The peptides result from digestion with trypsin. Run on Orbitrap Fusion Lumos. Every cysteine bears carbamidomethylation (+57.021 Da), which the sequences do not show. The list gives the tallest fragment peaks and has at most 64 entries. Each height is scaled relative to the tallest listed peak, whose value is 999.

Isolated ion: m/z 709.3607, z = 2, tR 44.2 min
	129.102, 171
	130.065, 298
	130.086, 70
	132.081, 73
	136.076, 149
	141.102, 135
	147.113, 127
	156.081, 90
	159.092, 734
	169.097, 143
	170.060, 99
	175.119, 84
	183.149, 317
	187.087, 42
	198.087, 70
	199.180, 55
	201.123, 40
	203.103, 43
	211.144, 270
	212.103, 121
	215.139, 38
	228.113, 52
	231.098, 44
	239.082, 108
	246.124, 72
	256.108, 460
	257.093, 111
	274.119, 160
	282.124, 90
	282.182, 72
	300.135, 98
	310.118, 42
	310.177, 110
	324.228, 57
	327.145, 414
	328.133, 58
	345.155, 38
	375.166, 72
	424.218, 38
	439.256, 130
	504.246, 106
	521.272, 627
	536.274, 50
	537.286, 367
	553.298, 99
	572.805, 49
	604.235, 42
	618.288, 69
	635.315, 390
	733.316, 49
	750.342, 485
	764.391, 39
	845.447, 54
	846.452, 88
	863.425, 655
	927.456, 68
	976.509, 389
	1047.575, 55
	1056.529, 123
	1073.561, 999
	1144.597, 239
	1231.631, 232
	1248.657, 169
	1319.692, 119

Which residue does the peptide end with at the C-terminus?
Lysine (K).

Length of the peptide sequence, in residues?
12 residues long.

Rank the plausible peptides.
1) WSAPLIDNPNYK | 99%

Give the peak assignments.
1073.561 = y9, 159.092 = imm W, 863.425 = y7, 521.272 = y4, 750.342 = y6, 256.108 = b2-H2O, 327.145 = b3-H2O, 635.315 = y5, 976.509 = y8, 537.286 = y9++, 183.149 = internal PL-CO, 211.144 = internal PL, 1144.597 = y10, 1231.631 = y11, 129.102 = y1-H2O, 274.119 = b2, 136.076 = imm Y, 169.097 = internal AP, 141.102 = internal AP-CO, 439.256 = internal PLID, 147.113 = y1, 1056.529 = y9-NH3, 212.103 = internal NP, 310.177 = y2, 504.246 = y4-NH3, 553.298 = internal PLIDN, 375.166 = internal PNY, 282.182 = internal APL, 246.124 = a2, 130.086 = y1-NH3, 618.288 = y5-NH3, 324.228 = internal PLI, 733.316 = y6-NH3, 572.805 = y10++, 424.218 = y3, 345.155 = b3

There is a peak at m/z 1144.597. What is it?
m/z 1144.597 is y10: the last 10 residues (APLIDNPNYK), charge 1+.